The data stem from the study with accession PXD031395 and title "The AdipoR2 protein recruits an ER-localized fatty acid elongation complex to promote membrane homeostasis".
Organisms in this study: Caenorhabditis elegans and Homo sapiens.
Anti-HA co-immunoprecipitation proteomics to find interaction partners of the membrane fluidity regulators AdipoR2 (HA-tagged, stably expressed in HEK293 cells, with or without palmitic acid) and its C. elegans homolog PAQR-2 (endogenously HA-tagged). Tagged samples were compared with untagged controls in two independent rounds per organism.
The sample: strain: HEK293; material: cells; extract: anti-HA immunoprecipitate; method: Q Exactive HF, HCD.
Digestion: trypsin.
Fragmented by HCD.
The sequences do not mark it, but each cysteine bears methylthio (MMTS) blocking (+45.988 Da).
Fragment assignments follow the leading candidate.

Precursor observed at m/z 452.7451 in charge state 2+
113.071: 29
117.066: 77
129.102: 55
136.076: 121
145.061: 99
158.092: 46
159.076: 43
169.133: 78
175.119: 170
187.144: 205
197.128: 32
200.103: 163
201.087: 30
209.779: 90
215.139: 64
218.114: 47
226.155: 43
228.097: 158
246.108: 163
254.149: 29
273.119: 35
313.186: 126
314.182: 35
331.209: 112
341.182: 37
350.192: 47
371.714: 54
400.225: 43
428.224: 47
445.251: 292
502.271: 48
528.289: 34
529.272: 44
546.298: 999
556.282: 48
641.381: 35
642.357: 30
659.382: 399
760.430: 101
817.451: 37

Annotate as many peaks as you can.
175.119 y1 +R | 331.209 y3 +GV | 445.251 y4 +N | 546.298 y5 +T | 659.382 y6 +L | 760.430 y7 +T | 817.451 y8 +G | 145.061 b2 +SG | 246.108 b3 +T | 158.092 y1-NH3 | 314.182 y3-NH3 | 428.224 y4-NH3 | 528.289 y5-H2O | 529.272 y5-NH3 | 642.357 y6-NH3 | 371.714 y7-H2O 2+ | 400.225 y8-H2O 2+ | 228.097 b3-H2O | 341.182 b4-H2O | 117.066 a2 | 218.114 a3 | 159.076 internal-GT | 187.144 internal-TL-CO | 197.128 internal-TL-H2O | 215.139 internal-TL | 273.119 internal-TNG

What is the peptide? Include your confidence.
SGTLTNGVR (confidence 99%)